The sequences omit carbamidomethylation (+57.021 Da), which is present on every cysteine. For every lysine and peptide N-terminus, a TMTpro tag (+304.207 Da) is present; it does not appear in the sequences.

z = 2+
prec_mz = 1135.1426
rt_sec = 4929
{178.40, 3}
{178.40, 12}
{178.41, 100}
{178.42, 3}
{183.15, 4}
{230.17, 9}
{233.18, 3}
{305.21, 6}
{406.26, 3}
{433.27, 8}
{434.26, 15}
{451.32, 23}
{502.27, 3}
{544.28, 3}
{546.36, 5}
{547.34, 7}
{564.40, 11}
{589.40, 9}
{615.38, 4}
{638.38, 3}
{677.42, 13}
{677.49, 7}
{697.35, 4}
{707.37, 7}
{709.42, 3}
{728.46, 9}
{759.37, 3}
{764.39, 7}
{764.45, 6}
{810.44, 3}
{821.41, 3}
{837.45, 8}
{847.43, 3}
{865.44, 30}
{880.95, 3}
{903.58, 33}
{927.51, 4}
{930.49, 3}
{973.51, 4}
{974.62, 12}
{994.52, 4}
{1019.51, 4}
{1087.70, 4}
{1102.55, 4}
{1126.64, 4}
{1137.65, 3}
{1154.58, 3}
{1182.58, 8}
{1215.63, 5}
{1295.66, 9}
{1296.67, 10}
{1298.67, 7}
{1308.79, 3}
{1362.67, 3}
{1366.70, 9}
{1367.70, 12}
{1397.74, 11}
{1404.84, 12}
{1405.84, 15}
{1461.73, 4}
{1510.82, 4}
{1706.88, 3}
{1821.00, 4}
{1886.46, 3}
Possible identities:
1. ELCGTPGYLAPEILK (confident, 99%)
PTMs: only the fixed ones; Monoisotopic mass: 2268.2685 Da; Bond coverage: 12 of 14; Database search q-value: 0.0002; Protein: Phosphorylase b kinase gamma catalytic chain, liver/testis isoform (PHKG2, P15735); Location: 186-200; Order taken from the database: P6-G7, P11-E12
Peak identities:
mz,ion
451.32,y1
564.40,y2
677.49,y3
903.58,y5
974.62,y6
1087.70,y7
1404.84,y10
434.26,b1
547.34,b2
707.37,b3
764.39,b4
865.44,b5
1019.51,b7
1182.58,b8
1295.66,b9
1366.70,b10
847.43,b5-H2O
406.26,a1
837.45,a5
1154.58,a8
502.27,int PGYLA
305.21,intact tag
1296.67,b9 M+1
1367.70,b10 M+1
1405.84,y10 M+1

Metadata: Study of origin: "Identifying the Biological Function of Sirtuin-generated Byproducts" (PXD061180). Biological source: Homo sapiens. The sample: strain: HCT116; material: cell lysate; extract: soluble fraction after 48-58 °C heat gradient; multiplexed treatments: water control, O-acetyl-ADP-ribose, ADP-ribose, nicotinamide, NAD, AMP (1 mM each). The digesting enzyme was trypsin. Spectra from Orbitrap Fusion Lumos, fragmentation method HCD.